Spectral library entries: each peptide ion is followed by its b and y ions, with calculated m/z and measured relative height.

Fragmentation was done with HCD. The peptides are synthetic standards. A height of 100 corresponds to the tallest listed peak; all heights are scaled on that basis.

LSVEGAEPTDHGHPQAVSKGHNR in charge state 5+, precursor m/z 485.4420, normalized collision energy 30
[175.119,4.6%] <y1+>,[201.123,30.2%] <b2+>,[242.125,3.4%] <y4++>,[365.200,24.6%] <y10+++>,[434.741,5.7%] <y8++>,[475.580,15.2%] <y13+++>,[483.242,12.4%] <y4+>,[486.256,42.4%] <b5+>,[498.770,4.9%] <y9++>,[513.922,7.3%] <y14+++>,
[547.297,37.8%] <y10++>,[547.605,13.2%] <y15+++>,[579.956,100.0%] <y16+++>,[611.337,4.7%] <y5+>,[622.970,5.5%] <y17+++>,[644.337,10.2%] <y12++>,[646.649,3.7%] <y18+++>,[665.656,26.0%] <y19+++>,[666.661,4.3%] <b20+++>,[698.369,14.7%] <y6+>,
[708.670,10.6%] <y20+++>,[712.866,12.8%] <y13++>,[770.380,6.5%] <y14++>,[797.438,4.8%] <y7+>,[820.904,5.9%] <y15++>,[868.475,5.3%] <y8+>,[869.430,34.1%] <y16++>,[1093.586,5.6%] <y10+>

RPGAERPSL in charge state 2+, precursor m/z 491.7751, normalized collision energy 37
[132.102,7.7%] <y1+>,[219.134,7.0%] <y2+>,[254.161,12.9%] <b2+>,[311.183,2.5%] <b3+>,[316.187,25.6%] <y3+>,[334.185,33.9%] <b6++>,[365.198,5.7%] <y7++>,[382.220,11.6%] <b4+>,[382.712,5.7%] <b7++>,[413.725,25.3%] <y8++>,
[426.228,35.9%] <b8++>,[472.288,10.5%] <y4+>,[511.262,40.7%] <b5+>,[601.330,2.0%] <y5+>,[667.363,3.5%] <b6+>,[672.367,8.4%] <y6+>,[729.389,41.1%] <y7+>,[826.442,100.0%] <y8+>

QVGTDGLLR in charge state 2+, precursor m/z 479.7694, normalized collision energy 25
[175.119,11.9%] <y1+>,[228.134,17.5%] <b2+>,[285.156,1.6%] <b3+>,[287.171,1.0%] <y5++>,[288.203,16.7%] <y2+>,[337.695,6.0%] <y6++>,[366.206,8.9%] <y7++>,[386.203,0.7%] <b4+>,[401.287,4.4%] <y3+>,[415.740,1.3%] <y8++>,
[458.309,56.9%] <y4+>,[501.230,0.5%] <b5+>,[573.336,54.9%] <y5+>,[674.383,9.3%] <y6+>,[731.405,100.0%] <y7+>,[830.473,6.5%] <y8+>

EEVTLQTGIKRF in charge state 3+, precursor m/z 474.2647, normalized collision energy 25
[166.086,2.2%] <y1+>,[259.092,5.1%] <b2+>,[310.698,1.0%] <y5++>,[322.187,0.8%] <y2+>,[358.161,0.3%] <b3+>,[361.221,2.8%] <y6++>,[425.251,15.2%] <y7++>,[450.282,1.3%] <y3+>,[481.793,37.3%] <y8++>,[532.317,100.0%] <y9++>,
[563.366,0.4%] <y4+>,[572.293,0.3%] <b5+>,[581.851,41.3%] <y10++>,[620.388,3.2%] <y5+>,[628.354,0.3%] <b11++>,[646.372,3.0%] <y11++>,[721.436,6.0%] <y6+>,[849.494,3.9%] <y7+>,[962.578,0.8%] <y8+>

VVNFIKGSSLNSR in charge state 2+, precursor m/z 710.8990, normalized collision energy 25
[175.119,7.8%] <y1+>,[199.144,10.9%] <b2+>,[262.151,3.6%] <y2+>,[313.187,34.4%] <b3+>,[376.194,4.5%] <y3+>,[424.733,4.1%] <y8++>,[460.255,48.4%] <b4+>,[481.275,2.6%] <y9++>,[489.278,3.8%] <y4+>,[554.809,16.5%] <y10++>,
[573.340,26.2%] <b5+>,[576.310,6.5%] <y5+>,[611.831,72.6%] <y11++>,[661.365,11.6%] <y12++>,[663.342,15.9%] <y6+>,[720.363,100.0%] <y7+>,[758.456,5.3%] <b7+>,[845.488,5.2%] <b8+>,[848.458,81.9%] <y8+>,[961.543,34.5%] <y9+>,
[1108.611,5.7%] <y10+>,[1222.654,13.0%] <y11+>

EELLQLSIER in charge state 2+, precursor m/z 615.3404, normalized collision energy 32
[175.119,12.5%] <y1+>,[259.092,56.7%] <b2+>,[304.162,9.3%] <y2+>,[372.177,28.0%] <b3+>,[373.214,1.6%] <y6++>,[417.246,10.4%] <y3+>,[429.756,2.4%] <y7++>,[485.261,3.5%] <b4+>,[504.278,57.8%] <y4+>,[613.319,1.9%] <b5+>,
[617.362,76.5%] <y5+>,[726.403,0.8%] <b6+>,[745.420,100.0%] <y6+>,[813.435,0.2%] <b7+>,[858.504,51.6%] <y7+>,[971.588,25.2%] <y8+>,[1100.631,0.9%] <y9+>

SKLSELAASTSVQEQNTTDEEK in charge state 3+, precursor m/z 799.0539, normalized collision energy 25
[147.113,12.5%] <y1+>,[216.134,9.0%] <b2+>,[276.155,11.2%] <y2+>,[587.819,7.9%] <b12++>,[611.265,36.3%] <y10++>,[621.273,28.5%] <y5+>,[651.849,27.3%] <b13++>,[658.377,25.6%] <b6+>,[660.799,23.6%] <y11++>,[716.370,37.0%] <b14++>,
[722.320,44.2%] <y6+>,[729.414,27.9%] <b7+>,[780.399,25.5%] <b15++>,[800.451,42.8%] <b8+>,[833.874,11.2%] <y15++>,[836.363,88.7%] <y7+>,[887.483,10.2%] <b9+>,[964.422,45.1%] <y8+>,[988.531,11.6%] <b10+>,[1075.563,34.6%] <b11+>,
[1093.464,99.4%] <y9+>,[1174.631,33.1%] <b12+>,[1221.523,100.0%] <y10+>,[1302.690,12.8%] <b13+>

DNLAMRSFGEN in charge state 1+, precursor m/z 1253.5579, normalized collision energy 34
[133.061,1.9%] <y1+>,[230.077,29.4%] <b2+>,[262.103,1.4%] <y2+>,[319.125,2.9%] <y3+>,[343.161,51.6%] <b3+>,[414.198,57.9%] <b4+>,[466.193,3.5%] <y4+>,[545.239,9.7%] <b5+>,[553.225,5.1%] <y5+>,[701.340,36.2%] <b6+>,
[709.326,7.2%] <y6+>,[788.372,8.5%] <b7+>,[840.367,5.5%] <y7+>,[911.404,5.0%] <y8+>,[935.440,3.2%] <b8+>,[992.462,5.2%] <b9+>,[1024.488,15.6%] <y9+>,[1121.504,97.5%] <b10+>,[1138.531,100.0%] <y10+>

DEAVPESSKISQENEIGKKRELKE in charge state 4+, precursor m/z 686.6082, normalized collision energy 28
[148.060,1.8%] <y1+>,[245.077,19.5%] <b2+>,[276.155,1.0%] <y2+>,[316.114,29.5%] <b3+>,[415.182,5.9%] <b4+>,[550.843,0.9%] <y9++>,[672.386,1.1%] <y11++>,[701.718,3.4%] <y18+++>,[744.733,2.3%] <y19+++>,[777.083,100.0%] <y20+++>,
[810.106,9.2%] <y21+++>,[833.785,10.1%] <y22+++>,[844.452,2.5%] <y14++>,[900.994,3.1%] <y15++>,[965.042,1.1%] <y16++>,[987.595,1.1%] <y8+>,[1052.074,3.9%] <y18++>,[1165.122,1.1%] <y20++>